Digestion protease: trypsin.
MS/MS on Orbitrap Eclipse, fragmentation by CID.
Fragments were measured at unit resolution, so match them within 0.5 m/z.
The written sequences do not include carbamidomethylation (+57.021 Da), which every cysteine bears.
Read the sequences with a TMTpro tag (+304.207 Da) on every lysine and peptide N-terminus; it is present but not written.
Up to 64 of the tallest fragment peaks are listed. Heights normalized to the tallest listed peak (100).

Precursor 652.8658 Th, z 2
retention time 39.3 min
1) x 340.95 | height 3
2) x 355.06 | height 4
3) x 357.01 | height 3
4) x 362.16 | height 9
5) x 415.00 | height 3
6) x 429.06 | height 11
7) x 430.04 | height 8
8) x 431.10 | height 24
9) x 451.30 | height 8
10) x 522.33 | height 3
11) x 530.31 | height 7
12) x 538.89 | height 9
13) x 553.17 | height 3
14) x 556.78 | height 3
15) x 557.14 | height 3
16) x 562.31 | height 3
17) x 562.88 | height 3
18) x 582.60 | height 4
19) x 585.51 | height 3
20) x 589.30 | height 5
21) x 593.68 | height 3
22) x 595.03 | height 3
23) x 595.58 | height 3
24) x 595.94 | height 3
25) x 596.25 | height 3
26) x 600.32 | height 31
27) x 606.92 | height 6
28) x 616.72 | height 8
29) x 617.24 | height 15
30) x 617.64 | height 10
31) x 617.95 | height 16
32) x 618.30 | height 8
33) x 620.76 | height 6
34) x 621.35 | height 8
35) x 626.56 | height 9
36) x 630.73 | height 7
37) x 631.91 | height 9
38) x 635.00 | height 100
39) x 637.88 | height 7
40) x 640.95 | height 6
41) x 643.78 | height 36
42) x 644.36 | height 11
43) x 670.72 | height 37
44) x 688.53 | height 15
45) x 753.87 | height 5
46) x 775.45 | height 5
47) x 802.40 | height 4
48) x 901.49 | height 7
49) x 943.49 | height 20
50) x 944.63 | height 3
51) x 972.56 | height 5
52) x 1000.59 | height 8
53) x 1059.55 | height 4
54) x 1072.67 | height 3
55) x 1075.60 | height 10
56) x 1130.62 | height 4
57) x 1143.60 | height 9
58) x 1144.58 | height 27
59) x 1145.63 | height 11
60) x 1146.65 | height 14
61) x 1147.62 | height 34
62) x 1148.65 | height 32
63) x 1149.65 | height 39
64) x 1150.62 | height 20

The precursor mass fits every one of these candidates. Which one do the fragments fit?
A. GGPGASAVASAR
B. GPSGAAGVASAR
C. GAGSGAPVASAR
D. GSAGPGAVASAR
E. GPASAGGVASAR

E
Matched b and y ions per candidate: 8 for A, 7 for B, 8 for C, 8 for D and 11 for E.

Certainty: high, 99%
Peak assignments:
y9: 775.45
y11 +PA: 943.49
b1 +G: 362.16
b3 +PA: 530.31
b7: 802.40
b8 +V: 901.49
b9 +A: 972.56
b10 +S: 1059.55
b11 +A: 1130.62
a4: 589.30
b4 or y7: 617.24
b5 or y8: 688.53
prec-H2O^2: 643.78